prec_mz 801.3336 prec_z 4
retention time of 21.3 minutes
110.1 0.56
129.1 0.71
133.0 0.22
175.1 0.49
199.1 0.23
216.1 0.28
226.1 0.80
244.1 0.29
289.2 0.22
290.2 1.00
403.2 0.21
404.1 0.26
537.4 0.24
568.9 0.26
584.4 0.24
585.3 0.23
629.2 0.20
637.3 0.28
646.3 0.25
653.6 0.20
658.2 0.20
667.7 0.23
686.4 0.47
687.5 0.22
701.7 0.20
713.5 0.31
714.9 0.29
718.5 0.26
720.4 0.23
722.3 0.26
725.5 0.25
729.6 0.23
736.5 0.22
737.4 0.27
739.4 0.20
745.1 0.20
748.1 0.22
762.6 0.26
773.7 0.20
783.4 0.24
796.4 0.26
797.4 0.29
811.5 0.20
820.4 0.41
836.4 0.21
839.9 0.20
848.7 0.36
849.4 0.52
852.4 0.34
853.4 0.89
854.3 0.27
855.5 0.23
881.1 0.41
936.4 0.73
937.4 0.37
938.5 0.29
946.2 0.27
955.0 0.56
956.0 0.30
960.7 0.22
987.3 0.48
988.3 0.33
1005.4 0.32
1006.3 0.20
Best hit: NEC[Carbamidomethyl]NQC[Carbamidomethyl]KAPKPDGPGGGPGGSHM[Oxidation]GGNYGDDR
Chance of being right: 98%
Mods: carbamidomethylation on C3, carbamidomethylation on C6 and oxidation on M23
Monoisotopic mass: 3201.3047 Da
Mass error: +0.2 ppm
Intensity explained: 37%
Order not shown by the fragments: N1-E2, N4-Q5, C6-A8, P9-D12, P14-G17, P18-M23, N26-D29
Interpreted peaks: 290.2 [y2], 853.4 [y8], 226.1 [b2-H2O], 110.1 [imm. H], 175.1 [y1], 987.3 [y21^2 or y29^3], 881.1 [y19^2], 852.4 [y18^2], 1005.4 [b8], 244.1 [b2], 216.1 [a2], 854.3 [y8 13C], 796.4 [y7], 718.5 [y14^2], 404.1 [b3], 646.3 [b5], 629.2 [b5-NH3], 1006.3 [b8 13C], 739.4 [y6]

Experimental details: The sample is from Mus musculus. Proteins were subjected to digestion with trypsin. Fragments were measured at unit resolution, so match them within 0.5 m/z.